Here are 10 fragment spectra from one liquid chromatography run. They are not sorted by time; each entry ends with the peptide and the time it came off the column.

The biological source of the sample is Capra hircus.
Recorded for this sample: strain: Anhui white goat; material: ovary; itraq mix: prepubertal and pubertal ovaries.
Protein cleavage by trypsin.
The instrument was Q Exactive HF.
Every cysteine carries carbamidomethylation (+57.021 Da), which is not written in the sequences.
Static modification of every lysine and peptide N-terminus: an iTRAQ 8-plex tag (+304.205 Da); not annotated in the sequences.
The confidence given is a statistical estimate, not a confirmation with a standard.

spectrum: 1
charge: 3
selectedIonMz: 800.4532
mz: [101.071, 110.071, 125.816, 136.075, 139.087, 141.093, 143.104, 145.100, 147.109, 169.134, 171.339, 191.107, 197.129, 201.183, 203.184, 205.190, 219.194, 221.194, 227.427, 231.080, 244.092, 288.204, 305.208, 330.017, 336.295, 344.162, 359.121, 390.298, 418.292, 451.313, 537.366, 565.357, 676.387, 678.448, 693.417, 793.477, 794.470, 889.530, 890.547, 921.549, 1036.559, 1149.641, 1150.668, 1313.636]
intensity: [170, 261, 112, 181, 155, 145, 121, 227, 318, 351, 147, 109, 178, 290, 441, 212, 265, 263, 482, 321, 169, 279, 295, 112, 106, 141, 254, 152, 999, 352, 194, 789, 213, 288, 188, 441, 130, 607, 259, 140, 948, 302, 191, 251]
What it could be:
1. LFLDQDLM(+15.99)TLPVQNK, high
Identified fragments: b1 = 418.292 | b6 = 1036.559 | b2 = 565.357 | y5 = 889.530 | b4 = 793.477 | y1 = 451.313 | int PV-CO = 169.134 | b7 = 1149.641 | b3 = 678.448 | int DQD = 359.121 | y3-NH3 = 676.387 | a2 = 537.366 | y3 = 693.417 | int PV = 197.129 | immonium Q = 101.071 | int DQ = 244.092 | a1 = 390.298 | b5 = 921.549
tR = 53.2 min

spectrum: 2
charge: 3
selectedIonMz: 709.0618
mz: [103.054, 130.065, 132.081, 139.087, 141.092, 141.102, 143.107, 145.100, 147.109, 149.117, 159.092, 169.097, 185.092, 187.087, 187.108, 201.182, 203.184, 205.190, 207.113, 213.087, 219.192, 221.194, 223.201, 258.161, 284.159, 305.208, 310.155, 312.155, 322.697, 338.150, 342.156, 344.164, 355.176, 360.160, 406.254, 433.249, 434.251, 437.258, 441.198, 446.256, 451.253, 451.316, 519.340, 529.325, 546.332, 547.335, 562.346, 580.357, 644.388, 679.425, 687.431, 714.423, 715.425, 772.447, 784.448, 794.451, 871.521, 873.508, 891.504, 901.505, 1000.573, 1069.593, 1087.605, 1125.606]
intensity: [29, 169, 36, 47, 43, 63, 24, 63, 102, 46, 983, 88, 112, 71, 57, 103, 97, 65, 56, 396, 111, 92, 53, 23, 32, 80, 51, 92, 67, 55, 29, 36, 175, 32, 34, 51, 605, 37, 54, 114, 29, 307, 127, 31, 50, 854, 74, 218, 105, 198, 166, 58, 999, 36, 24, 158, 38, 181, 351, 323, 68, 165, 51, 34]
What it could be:
1. ELPAWVSFPDVEK, high
Identified fragments: b4 = 715.425 | immonium W = 159.092 | b2 = 547.335 | b1 = 434.251 | int PD = 213.087 | y5 = 891.504 | b5 = 901.505 | y1 = 451.316 | y2 = 580.357 | y3 = 679.425 | a5 = 873.508 | int PAW = 355.176 | a4 = 687.431 | b7-H2O = 1069.593 | y4 = 794.451 | a2 = 519.340 | y5^2+ = 446.256 | int PD-CO = 185.092 | b3 = 644.388 | int PDV = 312.155 | int PA = 169.097 | y2-H2O = 562.346 | b6 = 1000.573 | int PA-CO = 141.102 | int VS = 187.108 | int PDVE = 441.198 | b7 = 1087.605 | y7 = 1125.606 | a1 = 406.254 | b2-H2O = 529.325
tR = 56.0 min

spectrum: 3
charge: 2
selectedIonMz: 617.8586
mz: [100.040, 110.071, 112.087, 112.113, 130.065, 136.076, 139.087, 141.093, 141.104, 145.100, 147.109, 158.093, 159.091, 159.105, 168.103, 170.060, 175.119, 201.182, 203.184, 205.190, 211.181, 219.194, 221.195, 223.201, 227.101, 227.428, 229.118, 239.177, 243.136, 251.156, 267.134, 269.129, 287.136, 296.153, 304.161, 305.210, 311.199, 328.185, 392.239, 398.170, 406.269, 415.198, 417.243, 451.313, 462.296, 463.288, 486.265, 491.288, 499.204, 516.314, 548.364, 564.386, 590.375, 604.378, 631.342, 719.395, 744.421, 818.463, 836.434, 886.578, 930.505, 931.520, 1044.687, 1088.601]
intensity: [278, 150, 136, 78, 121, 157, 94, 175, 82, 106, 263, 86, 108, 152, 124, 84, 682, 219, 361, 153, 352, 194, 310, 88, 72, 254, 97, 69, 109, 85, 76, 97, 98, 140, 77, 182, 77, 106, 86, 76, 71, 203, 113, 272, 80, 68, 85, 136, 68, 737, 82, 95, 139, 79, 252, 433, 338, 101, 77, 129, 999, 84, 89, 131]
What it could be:
1. WLDVIER, high
Identified fragments: y4 = 516.314 | y1 = 175.119 | b3 = 719.395 | y6 = 744.421 | y5 = 631.342 | tag ion = 305.210 | immonium R-NH3 = 112.087 | b1 = 491.288 | y3 = 417.243 | immonium W = 159.091 | int LDV = 328.185 | b4 = 818.463 | y2-NH3 = 287.136 | y1-NH3 = 158.093 | b2 = 604.378 | y2 = 304.161 | a1 = 463.288
tR = 53.4 min

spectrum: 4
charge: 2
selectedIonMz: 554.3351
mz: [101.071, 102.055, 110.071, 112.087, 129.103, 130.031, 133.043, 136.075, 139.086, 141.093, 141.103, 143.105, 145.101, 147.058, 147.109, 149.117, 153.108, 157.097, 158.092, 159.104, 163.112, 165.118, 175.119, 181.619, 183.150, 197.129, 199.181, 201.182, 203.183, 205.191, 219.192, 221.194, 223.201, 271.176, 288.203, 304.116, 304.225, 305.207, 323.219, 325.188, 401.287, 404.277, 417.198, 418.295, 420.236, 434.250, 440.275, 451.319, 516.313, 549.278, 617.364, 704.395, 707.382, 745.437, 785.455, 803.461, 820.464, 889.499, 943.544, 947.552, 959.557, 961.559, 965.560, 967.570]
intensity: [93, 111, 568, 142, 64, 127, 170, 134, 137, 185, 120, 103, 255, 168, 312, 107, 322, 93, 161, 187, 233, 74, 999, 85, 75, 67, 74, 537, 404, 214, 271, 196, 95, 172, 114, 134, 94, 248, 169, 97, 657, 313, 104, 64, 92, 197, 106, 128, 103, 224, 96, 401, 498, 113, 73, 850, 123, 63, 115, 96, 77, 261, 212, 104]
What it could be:
1. VSTDLLR, high
Identified fragments: y1 = 175.119 | y3 = 401.287 | b4 = 707.382 | y6 = 704.395 | b1 = 404.277 | y2-NH3 = 271.176 | y1-NH3 = 158.092 | immonium R-NH3 = 112.087 | int STD = 304.116 | b5 = 820.464 | y2 = 288.203 | int STDL = 417.198 | y4 = 516.313 | y5 = 617.364
tR = 37.6 min

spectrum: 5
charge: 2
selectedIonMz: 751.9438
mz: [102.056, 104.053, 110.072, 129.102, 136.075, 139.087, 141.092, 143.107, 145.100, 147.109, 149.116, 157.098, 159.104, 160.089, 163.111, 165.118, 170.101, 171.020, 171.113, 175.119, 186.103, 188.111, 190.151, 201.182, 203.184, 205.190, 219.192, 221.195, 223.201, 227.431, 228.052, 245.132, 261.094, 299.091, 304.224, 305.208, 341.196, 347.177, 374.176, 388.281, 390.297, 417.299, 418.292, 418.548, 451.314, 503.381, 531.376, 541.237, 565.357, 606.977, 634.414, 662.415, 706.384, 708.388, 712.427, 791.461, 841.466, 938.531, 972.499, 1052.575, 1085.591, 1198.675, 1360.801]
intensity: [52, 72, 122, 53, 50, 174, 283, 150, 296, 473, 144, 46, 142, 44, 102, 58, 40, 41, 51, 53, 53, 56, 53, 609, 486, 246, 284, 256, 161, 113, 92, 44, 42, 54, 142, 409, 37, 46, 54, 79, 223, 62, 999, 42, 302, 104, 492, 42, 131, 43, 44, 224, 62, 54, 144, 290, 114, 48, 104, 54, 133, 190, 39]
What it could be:
1. ILMEFNK, high
Identified fragments: b1 = 418.292 | b2 = 531.376 | tag ion = 305.208 | y1 = 451.314 | b4 = 791.461 | b3 = 662.415 | a1 = 390.297 | y3 = 712.427 | y6 = 1085.591 | y2 = 565.357 | y4 = 841.466 | y5 = 972.499 | a2 = 503.381 | immonium M = 104.053 | b6 = 1052.575 | b5 = 938.531 | a3 = 634.414
tR = 48.6 min

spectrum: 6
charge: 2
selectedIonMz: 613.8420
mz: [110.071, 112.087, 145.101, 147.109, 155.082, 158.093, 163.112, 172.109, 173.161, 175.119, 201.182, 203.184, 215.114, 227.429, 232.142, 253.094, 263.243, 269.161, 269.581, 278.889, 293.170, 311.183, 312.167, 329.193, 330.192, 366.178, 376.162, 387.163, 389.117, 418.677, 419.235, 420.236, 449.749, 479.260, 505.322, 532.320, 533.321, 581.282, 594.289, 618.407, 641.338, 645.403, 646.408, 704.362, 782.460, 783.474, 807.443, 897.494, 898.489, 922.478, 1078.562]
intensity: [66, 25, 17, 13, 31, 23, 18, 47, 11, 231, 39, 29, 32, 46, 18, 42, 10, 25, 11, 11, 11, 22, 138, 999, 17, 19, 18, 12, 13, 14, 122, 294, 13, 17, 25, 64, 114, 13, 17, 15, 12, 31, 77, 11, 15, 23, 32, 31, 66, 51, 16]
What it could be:
1. DIIHDPGR, high
Identified fragments: y3 = 329.193 | b1 = 420.236 | y1 = 175.119 | y3-NH3 = 312.167 | b2 = 533.321 | b3 = 646.408 | immonium H = 110.071 | b5 = 898.489 | int HD = 253.094 | y7 = 807.443 | y2-NH3 = 215.114 | int PG = 155.082 | a2 = 505.322 | immonium R-NH3 = 112.087 | b4 = 783.474 | y1-NH3 = 158.093 | y3-H2O = 311.183 | int IHD = 366.178 | y2 = 232.142 | int IIHD = 479.260 | a3 = 618.407 | b5^2+ = 449.749 | y5 = 581.282
tR = 25.5 min

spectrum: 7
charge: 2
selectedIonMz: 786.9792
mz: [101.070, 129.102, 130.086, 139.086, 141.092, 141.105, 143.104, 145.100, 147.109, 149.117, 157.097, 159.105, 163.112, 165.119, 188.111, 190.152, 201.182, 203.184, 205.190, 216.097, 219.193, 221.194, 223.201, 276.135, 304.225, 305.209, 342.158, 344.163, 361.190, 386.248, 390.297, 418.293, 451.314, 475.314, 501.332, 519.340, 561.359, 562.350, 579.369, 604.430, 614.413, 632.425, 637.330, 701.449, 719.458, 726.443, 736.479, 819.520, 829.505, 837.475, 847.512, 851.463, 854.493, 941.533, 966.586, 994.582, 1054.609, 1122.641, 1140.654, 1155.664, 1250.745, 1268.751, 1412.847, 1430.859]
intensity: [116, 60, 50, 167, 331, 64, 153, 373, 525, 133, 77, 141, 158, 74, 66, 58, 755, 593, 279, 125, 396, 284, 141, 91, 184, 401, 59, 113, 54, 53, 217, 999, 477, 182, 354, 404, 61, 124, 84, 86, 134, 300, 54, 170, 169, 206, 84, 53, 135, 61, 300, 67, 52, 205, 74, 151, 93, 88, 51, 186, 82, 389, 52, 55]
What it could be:
1. LTLSQFQK, high
Identified fragments: b1 = 418.293 | y1 = 451.314 | b2 = 519.340 | tag ion = 305.209 | b2-H2O = 501.332 | b3 = 632.425 | b5 = 847.512 | a1 = 390.297 | y3 = 726.443 | y5 = 941.533 | y7 = 1155.664 | b4-H2O = 701.449 | b4 = 719.458 | b6 = 994.582 | b5-H2O = 829.505 | b3-H2O = 614.413 | int SQ = 216.097 | y2-NH3 = 562.350 | immonium Q = 101.070 | y6 = 1054.609 | b7 = 1122.641 | a3 = 604.430 | y2 = 579.369 | a6 = 966.586 | y2-H2O = 561.359 | y4-NH3 = 837.475 | a5 = 819.520 | y4 = 854.493
tR = 42.0 min

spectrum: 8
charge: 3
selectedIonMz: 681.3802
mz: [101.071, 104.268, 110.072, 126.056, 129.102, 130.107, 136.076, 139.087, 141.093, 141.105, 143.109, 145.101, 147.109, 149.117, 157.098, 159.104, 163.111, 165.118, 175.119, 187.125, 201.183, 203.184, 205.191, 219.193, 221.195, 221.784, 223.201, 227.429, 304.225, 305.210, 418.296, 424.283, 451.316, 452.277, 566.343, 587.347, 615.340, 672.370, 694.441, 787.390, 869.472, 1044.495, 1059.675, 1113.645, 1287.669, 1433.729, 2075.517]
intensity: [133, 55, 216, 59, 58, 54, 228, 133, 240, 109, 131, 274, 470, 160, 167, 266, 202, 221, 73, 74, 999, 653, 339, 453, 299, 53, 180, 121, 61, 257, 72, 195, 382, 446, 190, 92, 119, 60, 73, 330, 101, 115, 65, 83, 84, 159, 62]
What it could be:
1. FYGDQEKDK, high
Identified fragments: b1 = 452.277 | y1 = 451.316 | b4 = 787.390 | tag ion = 305.210 | immonium Y = 136.076 | a1 = 424.283 | y2 = 566.343 | immonium Q = 101.071 | b2 = 615.340 | b6 = 1044.495 | a2 = 587.347 | b3 = 672.370
tR = 28.4 min

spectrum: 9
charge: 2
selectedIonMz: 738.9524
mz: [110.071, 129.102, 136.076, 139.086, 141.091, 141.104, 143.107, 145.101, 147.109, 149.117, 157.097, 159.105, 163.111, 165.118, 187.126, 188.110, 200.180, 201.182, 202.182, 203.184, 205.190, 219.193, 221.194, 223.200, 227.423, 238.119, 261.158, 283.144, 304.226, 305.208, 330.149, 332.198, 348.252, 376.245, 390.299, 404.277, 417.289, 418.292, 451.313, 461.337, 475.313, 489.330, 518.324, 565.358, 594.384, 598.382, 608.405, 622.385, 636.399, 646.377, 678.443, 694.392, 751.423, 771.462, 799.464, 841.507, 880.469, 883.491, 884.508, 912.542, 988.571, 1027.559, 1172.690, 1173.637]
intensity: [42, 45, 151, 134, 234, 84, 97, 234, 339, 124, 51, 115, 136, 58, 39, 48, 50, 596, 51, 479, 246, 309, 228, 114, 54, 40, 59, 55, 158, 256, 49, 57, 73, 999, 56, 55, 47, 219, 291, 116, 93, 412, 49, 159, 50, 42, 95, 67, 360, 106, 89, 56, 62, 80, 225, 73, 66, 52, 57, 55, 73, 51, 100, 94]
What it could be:
1. AIFYINK, high
Identified fragments: b1 = 376.245 | b2 = 489.330 | b3 = 636.399 | y1 = 451.313 | b4 = 799.464 | y2 = 565.358 | immonium Y = 136.076 | a2 = 461.337 | a3 = 608.405 | y3 = 678.443 | a4 = 771.462 | y5 = 988.571 | y4 = 841.507 | a1 = 348.252 | b5 = 912.542
tR = 44.3 min

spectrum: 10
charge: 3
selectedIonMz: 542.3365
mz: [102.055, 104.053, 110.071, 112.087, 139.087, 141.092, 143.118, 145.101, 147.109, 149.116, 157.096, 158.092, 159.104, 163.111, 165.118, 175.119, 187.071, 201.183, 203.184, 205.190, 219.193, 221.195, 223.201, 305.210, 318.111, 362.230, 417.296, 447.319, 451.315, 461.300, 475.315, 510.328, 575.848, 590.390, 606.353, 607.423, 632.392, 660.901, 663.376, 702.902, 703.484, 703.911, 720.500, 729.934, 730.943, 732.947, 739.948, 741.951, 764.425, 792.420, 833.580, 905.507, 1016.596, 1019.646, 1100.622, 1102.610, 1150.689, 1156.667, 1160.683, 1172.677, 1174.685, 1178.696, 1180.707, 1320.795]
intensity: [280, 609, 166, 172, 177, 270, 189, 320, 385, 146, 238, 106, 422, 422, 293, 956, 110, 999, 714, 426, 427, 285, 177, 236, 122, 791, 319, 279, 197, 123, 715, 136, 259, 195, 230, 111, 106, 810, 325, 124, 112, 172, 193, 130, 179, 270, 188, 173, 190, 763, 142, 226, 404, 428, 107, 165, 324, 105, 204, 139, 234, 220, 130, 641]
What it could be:
1. GLMGEIIKR, high
Identified fragments: y1 = 175.119 | b1 = 362.230 | b5 = 792.420 | b2 = 475.315 | immonium M = 104.053 | y6 = 1019.646 | b4 = 663.376 | y7 = 1150.689 | y4^2+ = 417.296 | immonium E = 102.055 | a2 = 447.319 | y7^2+ = 575.848 | tag ion = 305.210 | b3 = 606.353 | b6 = 905.507 | y2-NH3 = 590.390 | y3 = 720.500 | a5 = 764.425 | immonium R-NH3 = 112.087 | y4 = 833.580 | y6^2+ = 510.328 | int MGE = 318.111 | y3-NH3 = 703.484 | y2 = 607.423 | y1-NH3 = 158.092 | y8^2+ = 632.392
tR = 39.6 min